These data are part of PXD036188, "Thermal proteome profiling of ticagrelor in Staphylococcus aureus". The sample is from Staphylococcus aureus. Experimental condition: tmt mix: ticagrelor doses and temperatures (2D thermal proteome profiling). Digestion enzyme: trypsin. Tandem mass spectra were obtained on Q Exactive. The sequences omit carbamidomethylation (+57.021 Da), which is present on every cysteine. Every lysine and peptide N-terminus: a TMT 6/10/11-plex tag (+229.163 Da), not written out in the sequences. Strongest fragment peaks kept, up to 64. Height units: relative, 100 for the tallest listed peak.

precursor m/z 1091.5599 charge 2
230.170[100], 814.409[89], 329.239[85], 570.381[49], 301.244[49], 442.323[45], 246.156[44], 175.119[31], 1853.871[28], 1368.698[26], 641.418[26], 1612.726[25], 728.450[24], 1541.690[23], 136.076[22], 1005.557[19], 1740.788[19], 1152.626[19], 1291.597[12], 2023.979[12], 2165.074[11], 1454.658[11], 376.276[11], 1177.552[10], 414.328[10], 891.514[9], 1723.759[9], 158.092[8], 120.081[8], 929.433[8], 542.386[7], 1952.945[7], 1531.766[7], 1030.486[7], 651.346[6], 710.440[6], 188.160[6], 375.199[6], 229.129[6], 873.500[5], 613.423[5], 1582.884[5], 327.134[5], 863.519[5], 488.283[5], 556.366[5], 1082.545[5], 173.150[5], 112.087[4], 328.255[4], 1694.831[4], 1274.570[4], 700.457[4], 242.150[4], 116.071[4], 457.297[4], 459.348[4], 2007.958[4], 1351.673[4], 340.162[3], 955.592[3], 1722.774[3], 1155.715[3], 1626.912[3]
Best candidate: VIQASYNFTDYYIEAR (firm)
Calculated monoisotopic mass: 2181.0945 Da; Share of listed intensity explained: 91%; Bond coverage: 15 of 15; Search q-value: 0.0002; Residues whose order the peaks leave open: none
Identified fragments: 112.087 -> imm R-NH3, 120.081 -> imm F, 136.076 -> imm Y, 158.092 -> y1-NH3, 175.119 -> y1, 229.129 -> y2-NH3, 230.170 -> tag ion, 242.150 -> int(IQ), 246.156 -> y2, 301.244 -> a1, 327.134 -> int(YY), 329.239 -> b1, 375.199 -> y3, 414.328 -> a2, 442.323 -> b2, 488.283 -> y4, 542.386 -> a3, 570.381 -> b3, 613.423 -> a4, 641.418 -> b4, 651.346 -> y5, 700.457 -> a5, 710.440 -> b5-H2O, 728.450 -> b5, 814.409 -> y6, 863.519 -> a6, 873.500 -> b6-H2O, 891.514 -> b6, 929.433 -> y7, 1005.557 -> b7, 1030.486 -> y8, 1082.545 -> prec-H2O^2, 1152.626 -> b8, 1177.552 -> y9, 1274.570 -> y10-NH3, 1291.597 -> y10, 1351.673 -> b10-NH3, 1368.698 -> b10, 1454.658 -> y11, 1531.766 -> b11, 1541.690 -> y12, 1612.726 -> y13, 1694.831 -> b12, 1722.774 -> y14-H2O, 1723.759 -> y14-NH3, 1740.788 -> y14, 1853.871 -> y15